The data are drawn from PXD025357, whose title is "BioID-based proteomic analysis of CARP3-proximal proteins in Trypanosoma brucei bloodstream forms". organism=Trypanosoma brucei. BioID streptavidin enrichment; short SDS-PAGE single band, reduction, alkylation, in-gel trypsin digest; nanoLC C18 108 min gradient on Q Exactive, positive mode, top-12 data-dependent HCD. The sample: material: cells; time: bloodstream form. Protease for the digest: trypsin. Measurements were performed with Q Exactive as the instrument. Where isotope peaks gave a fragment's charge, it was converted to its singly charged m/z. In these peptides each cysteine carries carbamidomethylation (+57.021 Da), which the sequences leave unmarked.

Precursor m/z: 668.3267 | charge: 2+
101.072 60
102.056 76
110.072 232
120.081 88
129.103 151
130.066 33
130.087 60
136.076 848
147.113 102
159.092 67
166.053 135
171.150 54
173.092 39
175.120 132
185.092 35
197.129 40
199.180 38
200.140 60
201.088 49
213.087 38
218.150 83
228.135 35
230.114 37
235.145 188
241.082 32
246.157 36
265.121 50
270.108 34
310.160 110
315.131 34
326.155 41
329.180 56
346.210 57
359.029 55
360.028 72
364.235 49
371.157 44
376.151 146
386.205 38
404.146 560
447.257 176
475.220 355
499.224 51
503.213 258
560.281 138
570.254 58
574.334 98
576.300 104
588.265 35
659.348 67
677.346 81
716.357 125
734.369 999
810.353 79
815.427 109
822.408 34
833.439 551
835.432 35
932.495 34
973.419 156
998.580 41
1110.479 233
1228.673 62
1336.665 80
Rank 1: (pyro)-QEYVVGTETQAK (confident, 99%)
PTMs: cyclisation to pyroglutamate on the N-terminus
Molecular formula: C58H90N14O22
Calculated monoisotopic mass: 1334.6354 Da
Error: +2.6 ppm
Explained intensity: 66%
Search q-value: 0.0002
Protein: Ubiquitin-activating enzyme E1, putative (Tb08.26A17.680, Q57XC5)
Residues: 14-25
Taxon: Trypanosoma brucei
Measured neutral mass: 1334.639 Da
Stretches of unproven order: Q1-E2
Fragment ions: {"y1": 147.113, "y2": 218.150, "y3": 346.210, "y4": 447.257, "y5": 576.300, "y6": 677.346, "y7": 734.369, "y8": 833.439, "b2": 241.082, "b3": 404.146, "b4": 503.213, "y1-H2O": 129.103, "y1-NH3": 130.087, "y2-H2O": 200.140, "y3-NH3": 329.180, "y7-H2O": 716.357, "y8-H2O": 815.427, "b9-NH3": 973.419, "a2": 213.087, "a3": 376.151, "a4": 475.220, "internal TQ": 230.114, "imm Q": 101.072, "imm E": 102.056, "imm Y": 136.076}